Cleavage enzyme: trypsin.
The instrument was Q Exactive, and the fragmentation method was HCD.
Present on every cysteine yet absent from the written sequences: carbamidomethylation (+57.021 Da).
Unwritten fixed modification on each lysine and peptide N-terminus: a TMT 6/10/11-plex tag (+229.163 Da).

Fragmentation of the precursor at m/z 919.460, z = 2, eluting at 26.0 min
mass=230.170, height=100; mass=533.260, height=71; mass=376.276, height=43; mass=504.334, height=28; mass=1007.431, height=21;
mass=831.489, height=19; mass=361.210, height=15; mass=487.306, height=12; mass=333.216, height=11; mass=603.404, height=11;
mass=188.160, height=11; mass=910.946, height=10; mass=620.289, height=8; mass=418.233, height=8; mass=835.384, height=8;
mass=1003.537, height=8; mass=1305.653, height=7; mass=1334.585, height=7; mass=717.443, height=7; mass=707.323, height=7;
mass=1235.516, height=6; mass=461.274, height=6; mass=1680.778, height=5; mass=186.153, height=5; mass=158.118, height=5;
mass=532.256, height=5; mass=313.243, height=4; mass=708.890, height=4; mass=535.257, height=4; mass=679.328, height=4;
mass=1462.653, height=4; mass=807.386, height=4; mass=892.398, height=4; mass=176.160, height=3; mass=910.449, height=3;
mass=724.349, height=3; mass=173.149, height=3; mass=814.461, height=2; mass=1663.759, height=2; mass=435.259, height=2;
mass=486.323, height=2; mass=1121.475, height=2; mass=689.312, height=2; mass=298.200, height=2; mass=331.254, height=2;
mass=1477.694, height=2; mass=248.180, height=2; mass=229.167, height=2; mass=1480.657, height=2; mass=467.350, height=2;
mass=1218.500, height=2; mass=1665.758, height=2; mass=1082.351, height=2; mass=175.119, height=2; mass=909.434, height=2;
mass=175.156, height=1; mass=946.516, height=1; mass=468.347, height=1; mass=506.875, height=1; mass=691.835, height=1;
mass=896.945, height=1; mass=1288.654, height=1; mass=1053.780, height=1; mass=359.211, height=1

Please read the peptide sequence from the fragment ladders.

The precursor, m/z 919.460 with charge state 2+, has neutral mass 1836.905 Da.

y ladder (C-terminus first), start = water + proton (19.018):
y1 376.276: +357.258 = K(+229.16)
y2 504.334: +128.058 = Q
y3 603.404: +99.070 = V
y4 717.443: +114.039 = N
y5 831.489: +114.046 = N
y6 946.516: +115.027 = D
y7 1003.537: +57.021 = G
y 1305.653: +302.116 = an unresolved gap
Whole peptide (MH+) minus the last y ion: 532.26 = an unresolved gap

b series from the N-terminal end, starting value H+ (1.007):
b1 361.210: +360.203 = M with the terminal +229.16
b2 418.233: +57.023 = G
b3 533.260: +115.027 = D
b4 620.289: +87.029 = S
b5 707.323: +87.034 = S
b6 835.384: +128.061 = Q
b7 892.398: +57.014 = G
b8 1007.431: +115.033 = D
b9 1121.475: +114.044 = N
b10 1235.516: +114.041 = N
b11 1334.585: +99.069 = V
b12 1462.653: +128.068 = Q
From the last b ion up to MH+ less water: 357.25 = K(+229.16)

The peptide MGDSSQGDNNVQK is the match, with a theoretical mass of 1836.904 Da.

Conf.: firm, 99%
Peak labels: 230.170 [cleaved tag] | 333.216 [a1] | 361.210 [b1] | 376.276 [y1] | 418.233 [b2] | 486.323 [y2-H2O] | 487.306 [y2-NH3] | 504.334 [y2] | 533.260 [b3] | 603.404 [y3] | 620.289 [b4] | 679.328 [a5] | 689.312 [b5-H2O] | 707.323 [b5] | 717.443 [y4] | 807.386 [a6] | 814.461 [y5-NH3] | 831.489 [y5] | 835.384 [b6] | 892.398 [b7] | 910.449 [precursor-H2O²⁺] | 910.946 [precursor-NH3²⁺] | 946.516 [y6] | 1003.537 [y7] | 1007.431 [b8] | 1121.475 [b9] | 1218.500 [b10-NH3] | 1235.516 [b10] | 1305.653 [y10] | 1334.585 [b11] | 1462.653 [b12]